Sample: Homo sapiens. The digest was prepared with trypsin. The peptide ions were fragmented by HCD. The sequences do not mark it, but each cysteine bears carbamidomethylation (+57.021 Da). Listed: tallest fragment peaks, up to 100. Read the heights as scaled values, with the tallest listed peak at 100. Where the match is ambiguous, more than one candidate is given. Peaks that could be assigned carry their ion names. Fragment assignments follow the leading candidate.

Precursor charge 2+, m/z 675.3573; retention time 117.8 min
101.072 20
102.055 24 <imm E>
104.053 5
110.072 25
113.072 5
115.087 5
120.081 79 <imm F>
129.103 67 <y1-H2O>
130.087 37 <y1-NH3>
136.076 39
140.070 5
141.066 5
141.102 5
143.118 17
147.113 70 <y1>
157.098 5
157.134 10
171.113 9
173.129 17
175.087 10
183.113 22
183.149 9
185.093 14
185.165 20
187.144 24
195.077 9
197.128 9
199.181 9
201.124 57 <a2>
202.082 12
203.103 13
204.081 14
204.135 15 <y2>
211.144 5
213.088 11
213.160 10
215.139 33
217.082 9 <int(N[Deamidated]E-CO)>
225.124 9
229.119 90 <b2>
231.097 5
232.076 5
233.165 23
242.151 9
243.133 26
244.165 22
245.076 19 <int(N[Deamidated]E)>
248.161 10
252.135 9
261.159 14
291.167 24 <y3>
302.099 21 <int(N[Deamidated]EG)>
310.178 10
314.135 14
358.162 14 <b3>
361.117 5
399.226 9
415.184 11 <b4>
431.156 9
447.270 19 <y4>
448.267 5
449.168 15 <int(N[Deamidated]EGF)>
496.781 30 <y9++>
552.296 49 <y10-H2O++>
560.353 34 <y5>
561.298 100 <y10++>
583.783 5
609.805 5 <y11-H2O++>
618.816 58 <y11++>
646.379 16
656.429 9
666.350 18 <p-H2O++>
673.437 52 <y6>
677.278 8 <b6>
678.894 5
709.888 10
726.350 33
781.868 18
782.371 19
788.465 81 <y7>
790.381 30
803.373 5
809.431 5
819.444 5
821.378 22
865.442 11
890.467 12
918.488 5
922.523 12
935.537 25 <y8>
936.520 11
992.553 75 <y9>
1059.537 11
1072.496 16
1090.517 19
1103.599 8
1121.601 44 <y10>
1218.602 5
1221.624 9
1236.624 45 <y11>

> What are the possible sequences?
- IN[Deamidated]EGFDLLRSGK [99%]

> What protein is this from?
Alcohol dehydrogenase 1C (ADH1C, P00326), residues 356 to 367.

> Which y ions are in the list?
y1, y2, y3, y4, y5, y6, y7, y8, y9, y10 and y11.